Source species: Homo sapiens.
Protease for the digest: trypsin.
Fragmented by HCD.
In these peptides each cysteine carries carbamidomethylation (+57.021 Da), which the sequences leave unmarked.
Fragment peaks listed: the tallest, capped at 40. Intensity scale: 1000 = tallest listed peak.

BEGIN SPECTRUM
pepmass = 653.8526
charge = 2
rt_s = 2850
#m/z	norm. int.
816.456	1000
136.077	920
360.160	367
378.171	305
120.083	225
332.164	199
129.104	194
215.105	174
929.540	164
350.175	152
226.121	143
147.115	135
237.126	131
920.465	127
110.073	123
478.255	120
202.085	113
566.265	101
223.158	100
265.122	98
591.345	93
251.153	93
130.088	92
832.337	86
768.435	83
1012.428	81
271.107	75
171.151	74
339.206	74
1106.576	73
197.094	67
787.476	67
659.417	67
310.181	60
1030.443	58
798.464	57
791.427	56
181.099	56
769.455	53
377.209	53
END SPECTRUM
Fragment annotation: y_7 816.456, Y immonium 136.077, b_3-H2O 360.160, b_3 378.171, y_1-H2O 129.104, b_2 215.105, y_8 929.540, a_3 350.175, int. PQ 226.121, y_1 147.115, int. TY-CO 237.126, y_4 478.255, int. TY 265.122, y_5 591.345, y_1-NH3 130.088, int. LPQ 339.206, b_2-H2O 197.094, y_3 377.209
Candidate: (ac)-ATYLPQLTTEK (confident)
Modified residues: acetylation on the N-terminus
Matched intensity: 68%
Protein match: Short/branched chain specific acyl-CoA dehydrogenase, mitochondrial (ACADSB, P45954)
Location: 160-170
Order not fixed by the main ion series: A1-T2, P5-Q6, T9-E10